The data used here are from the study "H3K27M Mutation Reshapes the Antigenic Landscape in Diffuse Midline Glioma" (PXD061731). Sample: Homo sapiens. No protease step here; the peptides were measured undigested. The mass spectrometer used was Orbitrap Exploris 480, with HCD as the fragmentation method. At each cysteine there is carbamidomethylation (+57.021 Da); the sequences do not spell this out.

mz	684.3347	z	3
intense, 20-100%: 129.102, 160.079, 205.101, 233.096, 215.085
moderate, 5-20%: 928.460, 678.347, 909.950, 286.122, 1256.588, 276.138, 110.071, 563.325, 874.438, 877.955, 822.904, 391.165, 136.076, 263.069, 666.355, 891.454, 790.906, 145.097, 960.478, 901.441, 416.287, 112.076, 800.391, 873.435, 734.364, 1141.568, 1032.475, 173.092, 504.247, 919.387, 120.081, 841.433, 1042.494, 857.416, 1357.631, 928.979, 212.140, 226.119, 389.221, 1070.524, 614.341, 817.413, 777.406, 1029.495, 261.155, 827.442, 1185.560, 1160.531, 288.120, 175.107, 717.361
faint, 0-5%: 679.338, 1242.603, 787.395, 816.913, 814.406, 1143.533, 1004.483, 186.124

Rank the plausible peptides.
MTADETRNLQNVDM(ox)KIGV
Certainty: almost certain

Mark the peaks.
175.107 -> y2; 416.287 -> y4; 563.325 -> y5; 678.347 -> y6; 777.406 -> y7; 891.454 -> y8; 816.913 -> y14^2; 874.438 -> y15^2; 909.950 -> y16^2; 960.478 -> y17^2; 233.096 -> b2; 919.387 -> b8; 1032.475 -> b9; 1160.531 -> b10; 873.435 -> y8-H2O; 877.955 -> y16-CH4SO^2; 901.441 -> y16-NH3^2; 215.085 -> b2-H2O; 286.122 -> b3-H2O; 1256.588 -> b11-H2O; 205.101 -> a2; 276.138 -> a3; 1004.483 -> a9; 288.120 -> int. TAD; 389.221 -> int. M(ox)KI; 391.165 -> int. DM(ox)K; 504.247 -> int. DM(ox)KI; 817.413 -> y14^2 isotope